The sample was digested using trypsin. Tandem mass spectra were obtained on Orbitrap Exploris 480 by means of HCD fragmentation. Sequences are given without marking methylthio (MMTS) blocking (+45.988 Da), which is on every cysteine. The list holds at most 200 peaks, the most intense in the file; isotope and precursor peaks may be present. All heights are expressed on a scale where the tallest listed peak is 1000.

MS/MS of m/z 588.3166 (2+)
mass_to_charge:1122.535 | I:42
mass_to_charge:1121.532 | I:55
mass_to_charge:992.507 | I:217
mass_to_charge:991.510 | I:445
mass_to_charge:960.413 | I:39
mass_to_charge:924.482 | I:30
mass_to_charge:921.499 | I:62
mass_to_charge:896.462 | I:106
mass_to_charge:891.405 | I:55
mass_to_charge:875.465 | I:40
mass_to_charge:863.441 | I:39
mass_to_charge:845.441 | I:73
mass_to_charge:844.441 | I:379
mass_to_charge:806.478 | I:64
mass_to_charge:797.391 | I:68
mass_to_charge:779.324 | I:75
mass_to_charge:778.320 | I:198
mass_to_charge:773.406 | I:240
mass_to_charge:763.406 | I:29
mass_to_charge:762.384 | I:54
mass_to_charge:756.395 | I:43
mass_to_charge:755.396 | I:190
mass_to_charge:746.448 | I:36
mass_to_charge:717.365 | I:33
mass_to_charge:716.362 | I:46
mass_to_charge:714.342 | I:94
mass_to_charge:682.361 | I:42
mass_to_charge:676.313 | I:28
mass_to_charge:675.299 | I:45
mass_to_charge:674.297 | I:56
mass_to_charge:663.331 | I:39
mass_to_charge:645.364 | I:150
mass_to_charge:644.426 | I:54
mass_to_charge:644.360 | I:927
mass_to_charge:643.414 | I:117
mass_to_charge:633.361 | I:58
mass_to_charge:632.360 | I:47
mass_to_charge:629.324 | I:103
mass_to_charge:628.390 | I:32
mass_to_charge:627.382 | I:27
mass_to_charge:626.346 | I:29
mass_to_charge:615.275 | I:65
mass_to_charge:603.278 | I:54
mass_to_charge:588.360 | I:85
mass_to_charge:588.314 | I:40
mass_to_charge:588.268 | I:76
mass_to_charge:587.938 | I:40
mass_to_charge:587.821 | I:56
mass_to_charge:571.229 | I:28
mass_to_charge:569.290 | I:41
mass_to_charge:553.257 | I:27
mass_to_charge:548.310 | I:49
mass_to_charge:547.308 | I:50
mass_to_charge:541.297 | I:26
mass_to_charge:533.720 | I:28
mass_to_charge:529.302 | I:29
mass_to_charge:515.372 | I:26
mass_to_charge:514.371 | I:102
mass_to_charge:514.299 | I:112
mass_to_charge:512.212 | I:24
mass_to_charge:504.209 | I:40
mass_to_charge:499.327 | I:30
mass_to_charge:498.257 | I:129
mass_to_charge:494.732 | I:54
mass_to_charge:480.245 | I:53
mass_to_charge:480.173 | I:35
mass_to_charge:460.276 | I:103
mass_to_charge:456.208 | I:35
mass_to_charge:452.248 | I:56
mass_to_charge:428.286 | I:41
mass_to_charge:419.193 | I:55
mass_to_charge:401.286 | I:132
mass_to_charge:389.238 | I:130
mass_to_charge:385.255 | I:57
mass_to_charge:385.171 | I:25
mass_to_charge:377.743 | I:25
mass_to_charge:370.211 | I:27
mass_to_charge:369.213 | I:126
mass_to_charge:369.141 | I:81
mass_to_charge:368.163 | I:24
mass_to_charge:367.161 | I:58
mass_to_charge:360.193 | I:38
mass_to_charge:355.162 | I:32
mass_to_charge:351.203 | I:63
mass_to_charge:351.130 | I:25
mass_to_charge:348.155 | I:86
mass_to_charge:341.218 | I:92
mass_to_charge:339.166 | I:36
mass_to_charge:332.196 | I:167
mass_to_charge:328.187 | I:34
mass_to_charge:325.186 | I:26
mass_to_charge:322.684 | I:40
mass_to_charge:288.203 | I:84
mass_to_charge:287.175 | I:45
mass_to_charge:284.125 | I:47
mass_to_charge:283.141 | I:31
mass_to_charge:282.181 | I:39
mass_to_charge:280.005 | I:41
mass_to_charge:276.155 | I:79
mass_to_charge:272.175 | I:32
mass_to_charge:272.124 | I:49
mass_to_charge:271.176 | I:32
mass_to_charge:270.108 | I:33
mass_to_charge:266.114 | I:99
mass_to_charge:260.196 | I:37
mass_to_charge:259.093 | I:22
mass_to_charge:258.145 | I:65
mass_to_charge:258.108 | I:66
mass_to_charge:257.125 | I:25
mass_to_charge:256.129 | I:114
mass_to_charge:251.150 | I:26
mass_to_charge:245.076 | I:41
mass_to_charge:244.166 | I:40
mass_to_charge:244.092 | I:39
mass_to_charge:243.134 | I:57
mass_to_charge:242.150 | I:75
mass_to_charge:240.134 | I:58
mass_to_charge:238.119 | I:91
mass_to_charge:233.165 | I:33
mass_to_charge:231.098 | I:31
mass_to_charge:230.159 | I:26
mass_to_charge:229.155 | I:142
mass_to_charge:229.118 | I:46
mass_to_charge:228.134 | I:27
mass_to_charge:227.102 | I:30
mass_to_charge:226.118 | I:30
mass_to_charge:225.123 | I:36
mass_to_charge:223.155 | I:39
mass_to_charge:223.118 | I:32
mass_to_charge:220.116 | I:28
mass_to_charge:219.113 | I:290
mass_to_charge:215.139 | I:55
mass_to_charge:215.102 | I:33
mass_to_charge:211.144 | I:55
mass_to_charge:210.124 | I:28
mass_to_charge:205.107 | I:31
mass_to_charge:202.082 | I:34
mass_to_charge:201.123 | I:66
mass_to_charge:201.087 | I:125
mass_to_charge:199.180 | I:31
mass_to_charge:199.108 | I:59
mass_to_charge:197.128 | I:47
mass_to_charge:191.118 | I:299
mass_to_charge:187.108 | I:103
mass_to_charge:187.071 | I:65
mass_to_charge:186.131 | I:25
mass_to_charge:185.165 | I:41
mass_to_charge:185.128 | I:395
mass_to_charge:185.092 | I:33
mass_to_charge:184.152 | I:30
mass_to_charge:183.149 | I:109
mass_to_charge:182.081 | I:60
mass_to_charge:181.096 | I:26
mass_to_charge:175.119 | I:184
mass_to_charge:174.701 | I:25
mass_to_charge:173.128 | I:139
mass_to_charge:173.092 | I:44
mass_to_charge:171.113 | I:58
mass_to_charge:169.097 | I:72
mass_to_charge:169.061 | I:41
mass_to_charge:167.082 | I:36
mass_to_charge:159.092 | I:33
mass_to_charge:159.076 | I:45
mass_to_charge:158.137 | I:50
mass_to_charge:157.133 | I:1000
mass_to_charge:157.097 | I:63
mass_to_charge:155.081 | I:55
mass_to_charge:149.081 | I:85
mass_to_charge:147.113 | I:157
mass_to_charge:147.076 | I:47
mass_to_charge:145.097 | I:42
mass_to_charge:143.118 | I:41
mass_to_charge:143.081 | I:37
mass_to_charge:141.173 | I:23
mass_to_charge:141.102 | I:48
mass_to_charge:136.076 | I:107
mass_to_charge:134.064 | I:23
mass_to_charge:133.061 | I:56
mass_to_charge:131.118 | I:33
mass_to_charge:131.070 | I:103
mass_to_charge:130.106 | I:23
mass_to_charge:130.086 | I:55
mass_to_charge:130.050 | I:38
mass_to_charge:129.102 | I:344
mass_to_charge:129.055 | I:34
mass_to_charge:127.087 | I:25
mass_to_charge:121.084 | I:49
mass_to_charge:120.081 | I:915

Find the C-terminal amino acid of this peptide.
K (lysine).

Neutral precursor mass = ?
Mass (neutral) 1174.619 Da, computed as (m/z − 1.00728) × 2.

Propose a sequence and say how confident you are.
AIFAEPSALEK, high

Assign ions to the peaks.
157.133 [a2], 644.360 [y6], 120.081 [F immonium], 991.510 [y9], 185.128 [b2], 844.441 [y8], 129.102 [y1-H2O], 191.118 [internal FA-CO], 219.113 [internal FA], 773.406 [y7], 992.507 [y9 M+1], 755.396 [y7-H2O], 332.196 [b3], 147.113 [y1], 645.364 [y6 M+1], 389.238 [y3], 498.257 [internal PSALE], 369.213 [internal PSAL], 201.087 [internal AE], 256.129 [internal PSA], 629.324 [b6], 460.276 [y4], 238.119 [internal PSA-H2O], 348.155 [internal FAE], 276.155 [y2], 845.441 [y8 M+1], 258.145 [y2-H2O], 157.097 [internal PS-CO], 199.108 [internal EP-CO], 243.134 [internal LE], 130.086 [y1-NH3], 215.139 [internal LE-CO], 158.137 [a2 M+1], 547.308 [y5], 121.084 [F immonium M+1], 716.362 [b7], 159.076 [internal SA], 173.092 [internal AE-CO], 756.395 [y7-H2O M+1], 322.684 [y6(2+)], 225.123 [internal LE-H2O], 167.082 [internal PS-H2O], 185.092 [internal PS], 717.365 [b7 M+1], 227.102 [internal EP], 529.302 [y5-H2O], 626.346 [y6-H2O], 220.116 [internal FA M+1], 186.131 [b2 M+1], 385.171 [internal AEPS], 130.106 [y1-H2O M+1]

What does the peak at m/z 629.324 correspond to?
The peak at m/z 629.324 is assigned to b6, which represents the first 6 residues (AIFAEP), charge 1+.

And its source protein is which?
Vacuolar protein 8 (AXG93_4242s1210, A0A176VVL9), residues 735 to 745.

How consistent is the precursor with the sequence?
The calculated value is m/z 588.3190, and the resulting error is -4.0 ppm.

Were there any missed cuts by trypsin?
Missed cleavages: none.